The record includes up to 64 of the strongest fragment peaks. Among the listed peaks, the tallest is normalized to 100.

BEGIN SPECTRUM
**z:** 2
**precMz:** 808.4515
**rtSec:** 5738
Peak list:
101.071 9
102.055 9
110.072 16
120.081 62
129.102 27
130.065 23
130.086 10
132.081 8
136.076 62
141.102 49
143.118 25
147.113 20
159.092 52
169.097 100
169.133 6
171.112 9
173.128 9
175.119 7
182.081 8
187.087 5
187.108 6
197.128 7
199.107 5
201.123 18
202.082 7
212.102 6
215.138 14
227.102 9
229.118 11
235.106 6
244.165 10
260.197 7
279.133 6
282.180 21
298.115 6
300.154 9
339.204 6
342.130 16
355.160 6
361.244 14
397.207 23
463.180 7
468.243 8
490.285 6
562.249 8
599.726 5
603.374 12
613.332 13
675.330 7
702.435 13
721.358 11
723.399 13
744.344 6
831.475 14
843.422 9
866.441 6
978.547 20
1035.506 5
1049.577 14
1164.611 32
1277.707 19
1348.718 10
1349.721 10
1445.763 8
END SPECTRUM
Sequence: AVPAIDAFEVLETLK [very strong]
Modified residues: none
Precursor error: +1.0 ppm
Intensity explained: 44%
Backbone bonds with an ion: 13 of 14
Annotation:
147.113 y1
260.197 y2
361.244 y3
490.285 y4
603.374 y5
702.435 y6
831.475 y7
978.547 y8
1049.577 y9
1164.611 y10
1277.707 y11
1348.718 y12
1445.763 y13
723.399 y13(2+)
171.112 b2
339.204 b4
129.102 y1-H2O
130.086 y1-NH3
143.118 a2
282.180 int(PAI)
300.154 int(AID)
397.207 int(PAID)
463.180 int(DAFE)
468.243 int(PAIDA)
102.055 imm(E)
120.081 imm(F)
1349.721 y12 isotope

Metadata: Sample species: Drosophila melanogaster. Digestion: trypsin. The instrument was Q Exactive, and the fragmentation method was HCD.